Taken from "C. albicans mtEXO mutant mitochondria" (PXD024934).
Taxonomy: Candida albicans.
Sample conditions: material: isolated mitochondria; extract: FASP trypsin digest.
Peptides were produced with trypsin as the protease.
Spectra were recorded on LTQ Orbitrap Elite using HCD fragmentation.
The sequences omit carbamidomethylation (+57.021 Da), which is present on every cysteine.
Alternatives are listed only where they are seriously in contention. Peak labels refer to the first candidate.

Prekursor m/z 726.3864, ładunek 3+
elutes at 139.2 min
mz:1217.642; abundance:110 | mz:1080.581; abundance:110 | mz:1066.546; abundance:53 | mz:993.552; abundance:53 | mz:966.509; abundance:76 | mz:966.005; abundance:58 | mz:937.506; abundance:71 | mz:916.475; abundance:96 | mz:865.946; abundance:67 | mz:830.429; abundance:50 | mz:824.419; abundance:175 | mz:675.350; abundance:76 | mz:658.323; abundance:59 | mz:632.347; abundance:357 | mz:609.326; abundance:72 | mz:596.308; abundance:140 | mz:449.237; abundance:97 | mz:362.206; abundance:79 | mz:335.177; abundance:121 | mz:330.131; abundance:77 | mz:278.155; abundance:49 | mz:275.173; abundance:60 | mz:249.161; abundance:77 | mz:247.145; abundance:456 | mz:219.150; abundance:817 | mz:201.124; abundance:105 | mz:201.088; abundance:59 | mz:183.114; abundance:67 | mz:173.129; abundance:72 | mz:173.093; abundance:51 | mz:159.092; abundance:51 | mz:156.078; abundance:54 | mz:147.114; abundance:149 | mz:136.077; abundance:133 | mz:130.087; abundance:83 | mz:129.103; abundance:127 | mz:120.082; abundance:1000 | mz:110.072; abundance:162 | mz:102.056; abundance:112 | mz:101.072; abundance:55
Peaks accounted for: 147.11 [y1 +K], 278.16 [y2 +M], 335.18 [y3 +G], 632.35 [y6 +PSL], 993.55 [y9 +FTI], 1080.58 [y10 +S], 1217.64 [y11 +H], 609.33 [y11++], 830.43 [y15++], 865.95 [y16++ +A], 916.48 [y17++ +T], 966.01 [y18++ +V], 247.15 [b2 +FV], 129.10 [y1-H2O], 130.09 [y1-NH3], 219.15 [a2], 173.09 [TA internal], 173.13 [VT-CO internal], 183.11 [VT-H2O internal], 201.12 [VT internal], 330.13 [N[Deamidated]DV internal], 110.07 [Imm-H], 120.08 [Imm-F], 966.51 [y18++ 13C]
Call: FVVTAN[Deamidated]DVIHSFTIPSLGMK
Posterior probability: 95%
Mods: deamidation on N6
Matched intensity: 76%
Bond coverage: 11 of 19
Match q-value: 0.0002
From protein: Cytochrome c oxidase subunit 2 (COX2, Q9B8D8)
Location: 166-185
Taxon: Candida albicans